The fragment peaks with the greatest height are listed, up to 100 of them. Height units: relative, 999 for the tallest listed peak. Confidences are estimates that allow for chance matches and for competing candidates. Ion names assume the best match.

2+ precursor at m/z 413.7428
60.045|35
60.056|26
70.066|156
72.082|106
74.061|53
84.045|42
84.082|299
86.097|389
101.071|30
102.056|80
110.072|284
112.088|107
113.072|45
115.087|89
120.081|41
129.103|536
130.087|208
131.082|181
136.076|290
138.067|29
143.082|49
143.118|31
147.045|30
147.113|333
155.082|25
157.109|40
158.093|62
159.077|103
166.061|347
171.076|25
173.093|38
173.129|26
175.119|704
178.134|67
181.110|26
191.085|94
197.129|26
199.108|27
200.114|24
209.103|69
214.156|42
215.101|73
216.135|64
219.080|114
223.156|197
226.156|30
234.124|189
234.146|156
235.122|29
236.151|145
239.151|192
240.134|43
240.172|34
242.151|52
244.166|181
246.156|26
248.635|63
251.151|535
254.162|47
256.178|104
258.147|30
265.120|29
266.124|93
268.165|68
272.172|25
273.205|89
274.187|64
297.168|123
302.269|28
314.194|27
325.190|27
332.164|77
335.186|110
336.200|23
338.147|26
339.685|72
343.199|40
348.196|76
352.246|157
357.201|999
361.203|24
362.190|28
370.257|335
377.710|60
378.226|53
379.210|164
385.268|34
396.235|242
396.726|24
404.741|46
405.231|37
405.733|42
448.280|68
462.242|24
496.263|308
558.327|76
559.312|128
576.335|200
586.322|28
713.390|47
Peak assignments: 147.113 = y1 +K, 234.146 = y2 +S, 448.280 = y4 +LT, 576.335 = y5 +Q, 713.390 = y6 +H, 357.201 = y6^2, 251.151 = b2 +LH, 379.210 = b3 +Q, 129.103 = y1-H2O, 130.087 = y1-NH3, 216.135 = y2-H2O, 558.327 = y5-H2O, 559.312 = y5-NH3, 348.196 = y6-H2O^2, 223.156 = a2, 404.741 = precursor-H2O^2, 405.231 = precursor-NH3^2, 325.190 = internal QLT-H2O, 343.199 = internal QLT, 60.045 = imm(S), 74.061 = imm(T), 84.045 = imm(Q-NH3), 84.082 = imm(K-NH3), 86.097 = imm(L/I), 101.071 = imm(Q), 110.072 = imm(H)
Putative peptide: LHQLTSK (0.99)
Modifications: none | Chemical formula: C36H63N11O11 | Precursor mass error: +0.2 ppm | Explained intensity: 44% | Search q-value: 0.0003 | Protein: Proteasome subunit beta (Esi_0347_0034, D7FYM7) | Protein positions: 82-88 | Species: Ectocarpus siliculosus | Residues the ladder does not order: L4-T5

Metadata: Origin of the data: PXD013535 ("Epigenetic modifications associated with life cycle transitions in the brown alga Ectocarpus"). Sample origin: Ectocarpus siliculosus. Recorded for this sample: strain: Ec32; material: histones from isolated nuclei; extract: acid-extracted histones, SDS-PAGE gel band, protease digest. Digestion of the proteins employed trypsin. Spectra were acquired by HCD fragmentation; the instrument was Q Exactive HF-X.